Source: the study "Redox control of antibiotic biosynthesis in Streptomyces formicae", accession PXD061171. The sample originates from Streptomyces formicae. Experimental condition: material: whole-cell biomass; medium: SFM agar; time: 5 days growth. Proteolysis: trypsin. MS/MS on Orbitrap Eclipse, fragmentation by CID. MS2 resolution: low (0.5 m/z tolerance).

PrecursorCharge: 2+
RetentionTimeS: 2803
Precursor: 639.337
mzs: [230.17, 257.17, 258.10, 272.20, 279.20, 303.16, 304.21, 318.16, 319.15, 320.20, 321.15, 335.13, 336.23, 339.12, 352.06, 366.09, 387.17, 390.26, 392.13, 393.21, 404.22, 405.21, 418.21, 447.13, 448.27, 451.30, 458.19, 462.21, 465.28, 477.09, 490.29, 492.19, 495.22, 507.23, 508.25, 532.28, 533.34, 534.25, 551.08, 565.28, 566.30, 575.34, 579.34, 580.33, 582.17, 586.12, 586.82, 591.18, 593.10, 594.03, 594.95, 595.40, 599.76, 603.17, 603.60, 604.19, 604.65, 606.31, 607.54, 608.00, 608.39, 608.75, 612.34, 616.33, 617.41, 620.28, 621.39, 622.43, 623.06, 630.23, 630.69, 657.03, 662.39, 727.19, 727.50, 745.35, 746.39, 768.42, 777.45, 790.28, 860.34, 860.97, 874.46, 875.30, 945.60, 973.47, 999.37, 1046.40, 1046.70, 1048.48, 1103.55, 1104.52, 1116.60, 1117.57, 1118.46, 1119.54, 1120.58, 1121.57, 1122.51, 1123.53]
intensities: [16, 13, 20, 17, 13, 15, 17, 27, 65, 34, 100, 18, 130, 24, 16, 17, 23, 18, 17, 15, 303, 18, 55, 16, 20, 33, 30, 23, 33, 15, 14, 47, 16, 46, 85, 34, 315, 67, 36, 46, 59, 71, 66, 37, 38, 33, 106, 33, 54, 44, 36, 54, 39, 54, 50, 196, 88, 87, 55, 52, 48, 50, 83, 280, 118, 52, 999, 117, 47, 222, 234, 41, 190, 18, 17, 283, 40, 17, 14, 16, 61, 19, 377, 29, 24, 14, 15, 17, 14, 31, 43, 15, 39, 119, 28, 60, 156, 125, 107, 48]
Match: [TMTpro]-LDEPDATGR (0.99)
Mods: a TMTpro tag on the N-terminus
Formula: C47[13C]7H89N13[15N]2O20
Explained intensity: 34%
Cleavages seen: 6 of 8
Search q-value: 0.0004
Protein match: Putative ATP-dependent helicase (KY5_0529, A0A291Q215)
Location: 488-496
Order not fixed by the main ion series: P4-D5, T7-G8
Assigned peaks: {"874.46": "b5", "533.34": "b2", "404.22": "y4", "745.35": "y7", "616.33": "y6", "630.23": "prec-H2O 2+", "662.39": "b3", "617.41": "y6 13C", "534.25": "b2 13C", "860.34": "y8", "418.21": "b1", "1103.55": "b8", "746.39": "y7 13C", "875.30": "b5 13C", "945.60": "b6", "387.17": "y4-NH3", "405.21": "y4 13C", "1104.52": "b8 13C"}